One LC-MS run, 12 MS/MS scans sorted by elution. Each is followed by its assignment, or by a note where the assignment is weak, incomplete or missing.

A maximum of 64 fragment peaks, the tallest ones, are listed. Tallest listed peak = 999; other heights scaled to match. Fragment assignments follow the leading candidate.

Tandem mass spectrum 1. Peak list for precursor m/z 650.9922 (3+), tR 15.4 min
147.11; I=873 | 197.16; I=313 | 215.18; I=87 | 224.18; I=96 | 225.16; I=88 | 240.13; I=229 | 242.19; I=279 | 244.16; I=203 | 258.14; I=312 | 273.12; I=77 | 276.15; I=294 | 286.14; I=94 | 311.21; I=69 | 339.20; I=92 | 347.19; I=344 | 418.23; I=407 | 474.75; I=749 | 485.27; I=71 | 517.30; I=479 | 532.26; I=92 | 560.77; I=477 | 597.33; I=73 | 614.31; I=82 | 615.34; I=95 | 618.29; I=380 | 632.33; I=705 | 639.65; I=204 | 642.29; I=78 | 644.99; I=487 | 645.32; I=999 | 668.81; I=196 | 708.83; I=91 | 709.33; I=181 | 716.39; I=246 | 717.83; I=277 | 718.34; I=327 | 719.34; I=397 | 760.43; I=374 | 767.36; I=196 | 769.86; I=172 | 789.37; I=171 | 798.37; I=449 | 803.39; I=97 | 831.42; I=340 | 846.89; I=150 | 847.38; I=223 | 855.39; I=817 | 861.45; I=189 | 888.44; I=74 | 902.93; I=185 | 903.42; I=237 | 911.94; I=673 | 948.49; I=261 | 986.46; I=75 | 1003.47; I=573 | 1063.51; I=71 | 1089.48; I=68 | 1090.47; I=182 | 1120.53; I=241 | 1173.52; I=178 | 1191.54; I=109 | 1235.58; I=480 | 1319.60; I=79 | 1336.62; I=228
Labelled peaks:
147.11	y1 +K
276.15	y2 +E
347.19	y3 +A
418.23	y4 +A
517.30	y5 +V
632.33	y6 +D
760.43	y7 +K
861.45	y8 +T
948.49	y9 +S
474.75	y9++
1063.51	y10 +D
532.26	y10++
1120.53	y11 +G
560.77	y11++
1235.58	y12 +N(deam)
618.29	y12++
1336.62	y13 +T
668.81	y13++
719.34	y14++ +T
769.86	y15++ +T
798.37	y16++ +G
855.39	y17++ +N
911.94	y18++ +L
242.19	b2 +KL
615.34	b6
716.39	b7 +T
831.42	b8 +N(deam)
888.44	b9 +G
1003.47	b10 +D
1191.54	b12 +ST
717.83	b14++ +KD
767.36	b15++ +V
902.93	b18++ +AAE
258.14	y2-H2O
614.31	y6-H2O
1319.60	y13-NH3
789.37	y16-H2O++
846.89	y17-NH3++
903.42	y18-NH3++
224.18	b2-H2O
225.16	b2-NH3
339.20	b3-NH3
597.33	b6-H2O
986.46	b10-NH3
1173.52	b12-H2O
708.83	b14-H2O++
709.33	b14-NH3++
644.99	prec-H2O+++
645.32	prec-NH3+++
273.12	int(NGT)
286.14	int(DVA)
718.34	b14++ iso1
Top hit: KLNGTTTN(deam)GDSTKDVAAEK
P(correct): 0.99
PTMs: deamidation on N8; Theoretical neutral mass: 1949.9542 Da; Matched intensity: 90%; Protein: Enolase-phosphatase E1 (A0A7M7Q3N3)

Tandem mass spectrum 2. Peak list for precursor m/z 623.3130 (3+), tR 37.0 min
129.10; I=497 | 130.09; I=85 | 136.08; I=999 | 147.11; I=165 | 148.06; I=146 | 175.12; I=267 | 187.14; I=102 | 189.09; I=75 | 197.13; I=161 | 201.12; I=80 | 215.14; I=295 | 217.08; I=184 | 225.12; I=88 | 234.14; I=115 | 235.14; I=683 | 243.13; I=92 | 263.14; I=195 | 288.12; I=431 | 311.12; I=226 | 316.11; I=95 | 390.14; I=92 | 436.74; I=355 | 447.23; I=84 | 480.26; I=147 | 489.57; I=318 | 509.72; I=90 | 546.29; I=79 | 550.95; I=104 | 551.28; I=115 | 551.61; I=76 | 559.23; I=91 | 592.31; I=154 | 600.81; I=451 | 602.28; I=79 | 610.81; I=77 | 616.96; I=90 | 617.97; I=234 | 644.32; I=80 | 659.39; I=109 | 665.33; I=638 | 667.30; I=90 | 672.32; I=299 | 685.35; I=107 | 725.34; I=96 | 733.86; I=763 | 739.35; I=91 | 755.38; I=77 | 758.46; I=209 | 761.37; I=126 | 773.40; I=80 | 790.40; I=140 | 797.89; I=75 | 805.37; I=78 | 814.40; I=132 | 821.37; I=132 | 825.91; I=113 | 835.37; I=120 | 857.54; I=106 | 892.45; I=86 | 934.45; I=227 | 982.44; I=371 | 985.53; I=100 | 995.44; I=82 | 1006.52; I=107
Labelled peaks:
175.12	y1 +R
436.74	y7++
600.81	y11++
665.33	y12++ +E
733.86	y13++ +H
790.40	y14++ +L
825.91	y15++ +A
550.95	y15+++
217.08	b2 +TD
288.12	b3 +A
667.30	b6 +LHE
995.44	b10
725.34	y13-NH3++
189.09	a2
551.28	y15+++ iso1
Top hit: TDALHEGAAELRENANR at M+1
P(correct): 0.90
PTMs: none; Theoretical neutral mass: 1865.8980 Da; Matched intensity: 32%; Protein: Laminin subunit beta-2 (100123956, A0A7M7H7N2)

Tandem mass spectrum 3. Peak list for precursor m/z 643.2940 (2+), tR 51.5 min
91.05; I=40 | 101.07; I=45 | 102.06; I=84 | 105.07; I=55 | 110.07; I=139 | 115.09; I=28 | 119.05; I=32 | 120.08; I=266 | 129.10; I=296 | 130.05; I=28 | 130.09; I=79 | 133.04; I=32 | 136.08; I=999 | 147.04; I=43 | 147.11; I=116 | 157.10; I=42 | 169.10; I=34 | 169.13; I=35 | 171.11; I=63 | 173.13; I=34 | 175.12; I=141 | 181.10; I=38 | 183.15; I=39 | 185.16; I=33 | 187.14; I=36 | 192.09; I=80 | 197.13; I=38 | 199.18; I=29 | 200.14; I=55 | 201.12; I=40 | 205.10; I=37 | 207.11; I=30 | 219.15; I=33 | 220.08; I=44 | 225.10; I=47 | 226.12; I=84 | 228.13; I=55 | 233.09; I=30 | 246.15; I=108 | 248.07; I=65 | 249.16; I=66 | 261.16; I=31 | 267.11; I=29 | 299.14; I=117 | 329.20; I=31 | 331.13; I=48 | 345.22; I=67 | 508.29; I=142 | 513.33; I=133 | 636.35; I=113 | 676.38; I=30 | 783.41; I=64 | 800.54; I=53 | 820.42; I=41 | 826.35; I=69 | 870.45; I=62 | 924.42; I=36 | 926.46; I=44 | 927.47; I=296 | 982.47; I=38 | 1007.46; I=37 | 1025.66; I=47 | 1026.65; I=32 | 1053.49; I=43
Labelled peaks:
147.11	y1 +K
261.16	y2 +N
924.42	y7
248.07	b2 +SC(cam)
129.10	y1-H2O
130.09	y1-NH3
102.06	immonium E
120.08	immonium F
133.04	immonium C(cam)
Top hit: SC(cam)INC(cam)IFENK at M+1
P(correct): 0.55

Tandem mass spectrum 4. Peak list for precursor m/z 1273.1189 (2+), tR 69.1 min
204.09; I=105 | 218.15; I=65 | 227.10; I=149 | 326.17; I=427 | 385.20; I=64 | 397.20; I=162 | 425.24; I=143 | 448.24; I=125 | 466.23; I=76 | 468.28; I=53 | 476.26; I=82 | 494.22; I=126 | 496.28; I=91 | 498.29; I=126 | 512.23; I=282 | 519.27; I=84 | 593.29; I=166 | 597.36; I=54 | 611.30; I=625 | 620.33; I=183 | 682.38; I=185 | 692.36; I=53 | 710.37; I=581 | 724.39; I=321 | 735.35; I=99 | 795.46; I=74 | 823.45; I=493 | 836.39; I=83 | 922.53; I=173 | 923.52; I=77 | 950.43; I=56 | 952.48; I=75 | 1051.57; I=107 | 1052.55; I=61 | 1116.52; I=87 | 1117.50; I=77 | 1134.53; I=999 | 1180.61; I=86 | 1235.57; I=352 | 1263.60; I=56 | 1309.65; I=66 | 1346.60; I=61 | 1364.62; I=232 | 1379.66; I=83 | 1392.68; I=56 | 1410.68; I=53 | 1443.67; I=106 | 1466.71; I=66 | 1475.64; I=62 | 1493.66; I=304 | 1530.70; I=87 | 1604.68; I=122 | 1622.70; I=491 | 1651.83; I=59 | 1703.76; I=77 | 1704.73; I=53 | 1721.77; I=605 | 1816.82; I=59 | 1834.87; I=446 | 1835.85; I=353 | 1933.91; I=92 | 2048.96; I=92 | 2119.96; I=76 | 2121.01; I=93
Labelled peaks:
218.15	y2 +AK
448.24	y4 +TE
519.27	y5 +A
620.33	y6 +T
735.35	y7 +D
836.39	y8 +T
950.43	y9 +N
1134.53	y11 +PS
1235.57	y12 +T
1364.62	y13 +E
1493.66	y14 +E
1622.70	y15 +E
1721.77	y16 +V
1834.87	y17 +I
1933.91	y18 +V
2048.96	y19 +D
2119.96	y20 +A
326.17	b3 +VPE
425.24	b4 +V
496.28	b5 +A
611.30	b6 +D
710.37	b7 +V
823.45	b8 +I
922.53	b9 +V
1051.57	b10 +E
1180.61	b11 +E
1309.65	b12 +E
1410.68	b13 +T
1116.52	y11-H2O
1117.50	y11-NH3
1346.60	y13-H2O
1475.64	y14-H2O
1604.68	y15-H2O
1703.76	y16-H2O
1704.73	y16-NH3
1816.82	y17-H2O
593.29	b6-H2O
692.36	b7-H2O
1392.68	b13-H2O
468.28	a5
682.38	a7
795.46	a8
1263.60	prec-H2O++
227.10	int(PE)
385.20	int(VADV)
512.23	int(PEVAD)
Top hit: VPEVADVIVEEETPSNTDTATEAK at M+1
P(correct): 0.99
PTMs: none; Theoretical neutral mass: 2543.2126 Da; Matched intensity: 81%

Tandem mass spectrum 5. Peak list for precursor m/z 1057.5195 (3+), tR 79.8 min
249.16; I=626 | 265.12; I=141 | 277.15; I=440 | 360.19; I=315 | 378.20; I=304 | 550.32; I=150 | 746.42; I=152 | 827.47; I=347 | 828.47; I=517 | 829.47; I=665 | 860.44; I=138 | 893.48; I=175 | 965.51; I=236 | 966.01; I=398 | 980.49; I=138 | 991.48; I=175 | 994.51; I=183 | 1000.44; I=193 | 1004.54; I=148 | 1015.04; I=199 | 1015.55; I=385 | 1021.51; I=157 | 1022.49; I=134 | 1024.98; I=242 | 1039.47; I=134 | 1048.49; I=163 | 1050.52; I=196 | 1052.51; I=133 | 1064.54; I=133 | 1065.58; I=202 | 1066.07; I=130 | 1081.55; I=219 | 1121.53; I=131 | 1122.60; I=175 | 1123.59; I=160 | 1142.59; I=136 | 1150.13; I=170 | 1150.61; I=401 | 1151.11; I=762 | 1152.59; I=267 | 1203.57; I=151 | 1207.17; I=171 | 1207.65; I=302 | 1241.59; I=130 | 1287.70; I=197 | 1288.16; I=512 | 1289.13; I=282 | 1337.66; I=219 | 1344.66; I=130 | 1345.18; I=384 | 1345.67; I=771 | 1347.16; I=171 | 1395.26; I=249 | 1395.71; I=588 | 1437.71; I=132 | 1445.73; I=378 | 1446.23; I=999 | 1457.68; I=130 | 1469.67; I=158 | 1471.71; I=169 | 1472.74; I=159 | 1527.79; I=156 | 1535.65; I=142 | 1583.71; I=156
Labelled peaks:
893.48	y9
994.51	y10 +T
1081.55	y11 +S
1241.59	y12 +C(cam)
1469.67	y14 +NN
1583.71	y15 +N
1347.16	y26++
746.42	b7
829.47	y9-CH4SO
1064.54	y11-NH3
1203.57	y23-H2O++
Top hit: ALYEVGLSGC(cam)PIINVNNNC(cam)STGSTALM(ox)VAK at M+1
P(correct): 0.85
PTMs: carbamidomethylation on C10, carbamidomethylation on C19 and oxidation on M27; Theoretical neutral mass: 3168.5254 Da; Matched intensity: 14%; Protein: Sterol carrier protein 2 (A0A7M7G887)

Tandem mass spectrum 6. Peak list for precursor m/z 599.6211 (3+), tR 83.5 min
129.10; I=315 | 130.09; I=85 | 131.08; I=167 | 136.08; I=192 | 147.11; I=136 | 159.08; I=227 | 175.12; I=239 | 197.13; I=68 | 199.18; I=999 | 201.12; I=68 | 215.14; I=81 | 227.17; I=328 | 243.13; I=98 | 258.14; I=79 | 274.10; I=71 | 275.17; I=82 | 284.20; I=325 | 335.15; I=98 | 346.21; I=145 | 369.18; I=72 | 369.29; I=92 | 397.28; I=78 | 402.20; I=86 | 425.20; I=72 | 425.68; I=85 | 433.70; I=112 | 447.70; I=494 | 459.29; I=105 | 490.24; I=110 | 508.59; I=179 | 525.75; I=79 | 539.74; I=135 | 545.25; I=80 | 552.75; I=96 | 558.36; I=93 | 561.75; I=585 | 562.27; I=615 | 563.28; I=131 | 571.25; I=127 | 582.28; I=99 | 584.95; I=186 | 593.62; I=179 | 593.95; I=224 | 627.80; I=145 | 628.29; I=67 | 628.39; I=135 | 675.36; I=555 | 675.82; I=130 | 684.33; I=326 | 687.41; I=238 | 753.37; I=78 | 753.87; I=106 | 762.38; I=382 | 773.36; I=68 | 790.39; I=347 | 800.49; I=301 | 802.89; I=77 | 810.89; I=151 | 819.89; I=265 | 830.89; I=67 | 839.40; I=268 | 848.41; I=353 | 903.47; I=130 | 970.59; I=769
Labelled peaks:
175.12	y1 +R
335.15	y2 +C(cam)
675.36	y5 +LNL
790.39	y6 +D
903.47	y7 +I
571.25	y9++ +AE(ca)
627.80	y10++ +I
684.33	y11++ +L
762.38	y13++ +GV
508.59	y13+++
819.89	y14++ +D
848.41	y15++ +G
159.08	b2 +TG
274.10	b3 +D
545.25	y4-NH3
773.36	y6-NH3
675.82	y11-NH3++
753.37	y13-H2O++
753.87	y13-NH3++
810.89	y14-H2O++
839.40	y15-H2O++
131.08	a2
593.62	prec-H2O+++
593.95	prec-NH3+++
199.18	int(LI-CO)
227.17	int(LI)
397.28	int(VLIA)
Top hit: TGDGVLIAEIDLNLC(cam)R, carrying a calcium ion in place of two protons (+37.947 Da) at an undetermined site
P(correct): 0.90
Protein: Beta-ureidopropionase (100113520, A0A7M7G525)

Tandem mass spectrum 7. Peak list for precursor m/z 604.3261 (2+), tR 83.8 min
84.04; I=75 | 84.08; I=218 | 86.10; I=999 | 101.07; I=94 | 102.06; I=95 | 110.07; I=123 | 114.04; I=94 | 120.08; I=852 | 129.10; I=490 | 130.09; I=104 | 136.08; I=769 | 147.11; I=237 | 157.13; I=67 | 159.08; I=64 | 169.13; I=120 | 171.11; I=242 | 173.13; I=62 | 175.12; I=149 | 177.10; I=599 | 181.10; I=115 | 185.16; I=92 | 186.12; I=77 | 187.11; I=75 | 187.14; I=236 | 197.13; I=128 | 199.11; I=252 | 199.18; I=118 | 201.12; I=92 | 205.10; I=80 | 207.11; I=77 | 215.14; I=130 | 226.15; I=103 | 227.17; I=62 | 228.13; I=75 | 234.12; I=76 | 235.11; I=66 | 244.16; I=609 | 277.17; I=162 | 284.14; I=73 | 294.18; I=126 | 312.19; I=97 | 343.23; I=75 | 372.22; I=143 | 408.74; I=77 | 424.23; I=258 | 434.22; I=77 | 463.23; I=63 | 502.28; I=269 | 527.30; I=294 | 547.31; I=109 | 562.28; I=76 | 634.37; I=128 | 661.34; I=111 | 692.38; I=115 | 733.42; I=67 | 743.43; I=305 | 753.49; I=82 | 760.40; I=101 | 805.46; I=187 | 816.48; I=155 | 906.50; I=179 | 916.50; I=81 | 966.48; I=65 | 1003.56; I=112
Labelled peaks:
147.11	y1 +K
244.16	y2 +P
343.23	y3 +V
692.38	y5 +FW(ox)
805.46	y6 +L
906.50	y7 +T
1003.56	y8 +P
502.28	y8++
205.10	b2 +GF
129.10	y1-H2O
130.09	y1-NH3
226.15	y2-H2O
527.30	y4-H2O
284.14	b3-H2O
177.10	a2
294.18	int(PTL-H2O)
312.19	int(PTL)
463.23	int(LFW(ox))
661.34	int(PTLFW(ox))
760.40	int(PTLFW(ox)V)
84.08	immonium K-NH3
86.10	immonium L/I
120.08	immonium F
Top hit: GFPTLFW(ox)VPK
P(correct): 0.70

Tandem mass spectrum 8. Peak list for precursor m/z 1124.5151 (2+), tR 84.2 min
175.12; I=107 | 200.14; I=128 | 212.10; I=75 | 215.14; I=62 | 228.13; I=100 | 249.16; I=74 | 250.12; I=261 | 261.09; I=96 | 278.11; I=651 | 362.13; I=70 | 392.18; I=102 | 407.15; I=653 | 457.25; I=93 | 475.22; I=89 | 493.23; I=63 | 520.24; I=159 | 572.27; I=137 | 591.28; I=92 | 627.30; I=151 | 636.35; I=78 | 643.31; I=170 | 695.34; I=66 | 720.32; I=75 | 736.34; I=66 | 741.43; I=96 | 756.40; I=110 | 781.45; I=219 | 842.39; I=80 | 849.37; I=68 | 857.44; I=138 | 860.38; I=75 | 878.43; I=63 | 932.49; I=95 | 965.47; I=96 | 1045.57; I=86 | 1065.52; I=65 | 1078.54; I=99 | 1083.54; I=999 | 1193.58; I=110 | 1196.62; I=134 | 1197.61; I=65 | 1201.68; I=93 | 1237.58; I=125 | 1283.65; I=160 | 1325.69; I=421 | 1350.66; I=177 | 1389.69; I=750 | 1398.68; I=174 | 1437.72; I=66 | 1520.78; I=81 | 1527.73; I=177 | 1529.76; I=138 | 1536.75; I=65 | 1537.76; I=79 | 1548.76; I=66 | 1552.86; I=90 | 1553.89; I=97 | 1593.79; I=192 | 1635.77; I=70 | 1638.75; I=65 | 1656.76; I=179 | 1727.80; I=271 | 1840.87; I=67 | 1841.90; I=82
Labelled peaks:
457.25	y3 +FYK
572.27	y4 +D
643.31	y5 +A
756.40	y6 +L
857.44	y7 +T
1083.54	y9 +PE
1196.62	y10 +L
1283.65	y11 +S
1398.68	y12 +D
1527.73	y13 +E
1656.76	y14 +E
1727.80	y15 +A
1840.87	y16 +I
278.11	b2 +NY
407.15	b3 +E
520.24	b4 +I
591.28	b5 +A
720.32	b6 +E
849.37	b7 +E
1065.52	y9-H2O
1638.75	y14-H2O
261.09	b2-NH3
250.12	a2
215.14	int(TL)
627.30	int(PETLAD)
Top hit: NYEIAEEDSLPETLADFYK at M+1
P(correct): 0.99
PTMs: none; Theoretical neutral mass: 2246.0267 Da; Matched intensity: 53%; Protein: uS12 prolyl 3-hydroxylase (A0A7M7QDC0)

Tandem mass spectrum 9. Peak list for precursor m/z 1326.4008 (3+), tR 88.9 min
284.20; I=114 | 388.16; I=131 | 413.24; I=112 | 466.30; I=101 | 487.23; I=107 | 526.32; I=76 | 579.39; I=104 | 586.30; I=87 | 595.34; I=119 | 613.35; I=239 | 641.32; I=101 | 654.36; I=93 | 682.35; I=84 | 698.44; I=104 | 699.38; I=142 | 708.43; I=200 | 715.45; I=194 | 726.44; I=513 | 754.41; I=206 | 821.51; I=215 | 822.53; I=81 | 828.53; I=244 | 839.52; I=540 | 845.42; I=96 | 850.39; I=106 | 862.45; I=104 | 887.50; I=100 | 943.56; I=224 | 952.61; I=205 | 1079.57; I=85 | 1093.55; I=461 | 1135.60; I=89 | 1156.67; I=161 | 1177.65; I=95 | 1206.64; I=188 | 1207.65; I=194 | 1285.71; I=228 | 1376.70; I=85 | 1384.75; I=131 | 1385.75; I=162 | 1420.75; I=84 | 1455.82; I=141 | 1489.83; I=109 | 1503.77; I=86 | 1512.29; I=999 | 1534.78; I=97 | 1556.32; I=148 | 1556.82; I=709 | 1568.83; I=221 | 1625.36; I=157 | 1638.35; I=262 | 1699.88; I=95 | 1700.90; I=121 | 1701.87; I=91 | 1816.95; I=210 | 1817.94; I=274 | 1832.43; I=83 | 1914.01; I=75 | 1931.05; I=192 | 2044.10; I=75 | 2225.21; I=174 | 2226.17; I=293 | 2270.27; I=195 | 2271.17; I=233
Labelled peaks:
1093.55	y11
1206.64	y12 +L
1489.83	y15 +LAV
1816.95	y18 +PDD
2044.10	y20 +VK
1135.60	y22++ +PE
1512.29	y29++
1568.83	y30++ +I
1625.36	y31++ +L
284.20	b3 +ILG
526.32	b5 +LE
613.35	b6 +S
726.44	b7 +L
839.52	b8 +L
952.61	b9 +I
1701.87	y17-H2O
1503.77	y29-NH3++
595.34	b6-H2O
708.43	b7-H2O
821.51	b8-H2O
1177.65	b22-NH3++
698.44	a7
413.24	int(LGLE)
641.32	int(PSQSIQ)
1817.94	y18 iso1
Top hit: ILGLESLLIPSQSIQLPEVKPDDLAVLPYSSGTTGVPK at M+2
P(correct): 0.90
PTMs: none; Theoretical neutral mass: 3974.1868 Da; Matched intensity: 48%; Protein: Luciferin 4-monooxygenase (100121108, A0A7M7G9N2)

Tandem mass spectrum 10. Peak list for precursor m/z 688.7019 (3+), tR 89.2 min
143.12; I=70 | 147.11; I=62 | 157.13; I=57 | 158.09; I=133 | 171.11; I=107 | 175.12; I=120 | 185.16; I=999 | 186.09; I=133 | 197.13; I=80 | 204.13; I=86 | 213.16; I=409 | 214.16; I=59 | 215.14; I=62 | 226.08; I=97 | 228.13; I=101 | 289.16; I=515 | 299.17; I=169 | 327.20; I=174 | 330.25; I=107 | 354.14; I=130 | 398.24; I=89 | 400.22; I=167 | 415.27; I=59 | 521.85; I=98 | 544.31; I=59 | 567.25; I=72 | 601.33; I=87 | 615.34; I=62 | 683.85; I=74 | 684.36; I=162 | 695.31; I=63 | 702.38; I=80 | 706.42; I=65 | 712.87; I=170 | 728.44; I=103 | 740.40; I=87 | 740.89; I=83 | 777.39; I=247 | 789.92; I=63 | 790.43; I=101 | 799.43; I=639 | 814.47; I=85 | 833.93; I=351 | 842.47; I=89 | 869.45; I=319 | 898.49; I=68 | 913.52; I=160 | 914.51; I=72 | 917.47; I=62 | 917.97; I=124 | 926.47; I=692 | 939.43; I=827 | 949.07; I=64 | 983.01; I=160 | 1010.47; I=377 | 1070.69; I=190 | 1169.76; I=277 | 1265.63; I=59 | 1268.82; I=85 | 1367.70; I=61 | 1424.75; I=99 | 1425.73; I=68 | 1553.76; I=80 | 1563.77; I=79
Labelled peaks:
147.11	y1 +K
204.13	y2 +G
706.42	y6
1265.63	y11
683.85	y12++ +T
740.40	y13++ +L
789.92	y14++ +V
226.08	b2-H2O
354.14	b3-H2O
790.43	y14++ iso1
Top hit: ENQIVLTMEDAINKFIGK at M+1
P(correct): 0.75

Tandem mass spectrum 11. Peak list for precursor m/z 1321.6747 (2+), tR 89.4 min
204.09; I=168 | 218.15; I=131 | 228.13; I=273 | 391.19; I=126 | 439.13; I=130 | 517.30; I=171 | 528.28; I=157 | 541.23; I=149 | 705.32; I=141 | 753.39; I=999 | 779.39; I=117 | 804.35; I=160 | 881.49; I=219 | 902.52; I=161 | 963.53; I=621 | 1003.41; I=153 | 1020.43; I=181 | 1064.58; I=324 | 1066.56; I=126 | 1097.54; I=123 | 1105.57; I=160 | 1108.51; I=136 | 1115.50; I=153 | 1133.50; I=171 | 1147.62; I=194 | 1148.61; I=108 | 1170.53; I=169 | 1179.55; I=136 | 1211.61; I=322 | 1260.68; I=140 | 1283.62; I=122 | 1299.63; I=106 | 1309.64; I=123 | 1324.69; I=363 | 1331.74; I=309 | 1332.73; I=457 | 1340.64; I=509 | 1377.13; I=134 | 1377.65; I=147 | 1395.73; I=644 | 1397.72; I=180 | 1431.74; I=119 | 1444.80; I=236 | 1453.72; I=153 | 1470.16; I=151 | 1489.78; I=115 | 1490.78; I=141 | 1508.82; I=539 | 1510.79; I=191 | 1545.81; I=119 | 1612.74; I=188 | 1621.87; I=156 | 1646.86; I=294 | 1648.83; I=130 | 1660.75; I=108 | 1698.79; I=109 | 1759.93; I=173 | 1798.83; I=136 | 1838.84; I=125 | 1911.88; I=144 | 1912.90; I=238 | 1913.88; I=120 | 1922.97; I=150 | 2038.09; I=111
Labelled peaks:
218.15	y2 +AK
528.28	y4 +FY
753.39	y6 +PQ
963.53	y8 +PL
1064.58	y9 +T
1211.61	y10 +M(ox)
1324.69	y11 +L
1395.73	y12 +A
1508.82	y13 +I
705.32	b7
1020.43	b10 +EDA
1133.50	b11 +I
1331.74	y12-CH4SO
1490.78	y13-H2O
541.23	b6-NH3
1003.41	b10-NH3
1115.50	b11-H2O
1299.63	b13-H2O
228.13	int(LGG)
Top hit: SELGGNFEDAIIALM(ox)TPLPQFYAK at M+1
P(correct): 0.90
PTMs: oxidation on M15; Theoretical neutral mass: 2640.3145 Da; Matched intensity: 44%; Protein: Annexin (100113566, A0A7M7ITC4)

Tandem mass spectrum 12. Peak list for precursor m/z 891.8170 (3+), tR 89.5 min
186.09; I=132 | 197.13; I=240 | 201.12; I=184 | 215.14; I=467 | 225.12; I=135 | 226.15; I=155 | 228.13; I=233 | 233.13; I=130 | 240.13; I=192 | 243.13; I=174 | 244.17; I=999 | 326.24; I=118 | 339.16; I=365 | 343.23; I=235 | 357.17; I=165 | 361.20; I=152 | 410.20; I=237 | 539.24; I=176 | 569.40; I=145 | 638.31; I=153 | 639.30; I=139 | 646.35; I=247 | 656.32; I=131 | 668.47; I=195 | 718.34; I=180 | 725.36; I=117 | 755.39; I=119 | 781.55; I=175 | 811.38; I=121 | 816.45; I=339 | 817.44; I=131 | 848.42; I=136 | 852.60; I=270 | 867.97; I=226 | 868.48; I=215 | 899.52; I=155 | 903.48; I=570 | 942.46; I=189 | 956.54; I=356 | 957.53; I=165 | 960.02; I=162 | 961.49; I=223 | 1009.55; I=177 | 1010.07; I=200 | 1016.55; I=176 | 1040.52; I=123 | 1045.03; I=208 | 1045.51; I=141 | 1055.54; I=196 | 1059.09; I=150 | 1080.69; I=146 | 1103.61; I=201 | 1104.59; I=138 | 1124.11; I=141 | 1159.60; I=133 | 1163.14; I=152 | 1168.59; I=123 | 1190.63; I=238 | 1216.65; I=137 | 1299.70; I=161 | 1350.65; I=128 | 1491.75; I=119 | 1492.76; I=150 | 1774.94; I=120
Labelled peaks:
244.17	y2 +PK
343.23	y3 +V
569.40	y5 +II
668.47	y6 +V
781.55	y7 +L
852.60	y8 +A
1080.69	y10 +DL
867.97	y15++
960.02	y17++ +AL
1009.55	y18++ +V
1059.09	y19++ +V
243.13	b2 +EL
357.17	b3 +N
656.32	b6 +AEV
755.39	b7 +V
1350.65	b12
226.15	y2-H2O
225.12	b2-H2O
339.16	b3-H2O
410.20	b4-H2O
539.24	b5-H2O
638.31	b6-H2O
639.30	b6-NH3
215.14	a2
186.09	int(NA)
197.13	int(VP)
228.13	int(LN)
326.24	int(LVI)
Top hit: ELNAEVVALPYENEDLALVIIVPK plus a sodium ion in place of a proton (+21.982 Da), site not determined
P(correct): 0.90

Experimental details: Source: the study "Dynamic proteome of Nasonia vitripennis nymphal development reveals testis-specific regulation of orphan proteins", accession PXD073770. Sample from Nasonia vitripennis. Enzyme: trypsin. The instrument used was Q Exactive HF.